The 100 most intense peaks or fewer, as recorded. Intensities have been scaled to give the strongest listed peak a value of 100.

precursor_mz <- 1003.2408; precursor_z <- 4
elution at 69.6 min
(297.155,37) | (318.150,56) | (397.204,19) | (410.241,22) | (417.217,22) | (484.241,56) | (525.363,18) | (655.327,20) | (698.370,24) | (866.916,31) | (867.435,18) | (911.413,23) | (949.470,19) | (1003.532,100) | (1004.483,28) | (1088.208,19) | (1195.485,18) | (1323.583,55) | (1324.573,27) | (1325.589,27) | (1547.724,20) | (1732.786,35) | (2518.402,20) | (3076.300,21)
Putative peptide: VM[+15.9949]AVDALVTSHPLTTPANEVNTPAQISEM[+15.9949]FDTISYSK
How sure: possible
Fragment ions: 297.155 int PAQ, 318.150 b3, 397.204 y3, 410.241 int PAQI, 417.217 b4, 484.241 y4, 698.370 y6, 866.916 y15++, 1323.583 y11, 1547.724 y28++, 1732.786 y15

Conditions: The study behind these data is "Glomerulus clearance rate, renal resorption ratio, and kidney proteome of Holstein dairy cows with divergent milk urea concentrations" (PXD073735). organism=Bos taurus. Recorded for this sample: strain: German Holstein; material: kidney cortex and medulla; medium: total mixed ration, 15% crude protein. The proteins had been digested by trypsin. Instrument for these spectra: Q Exactive HF.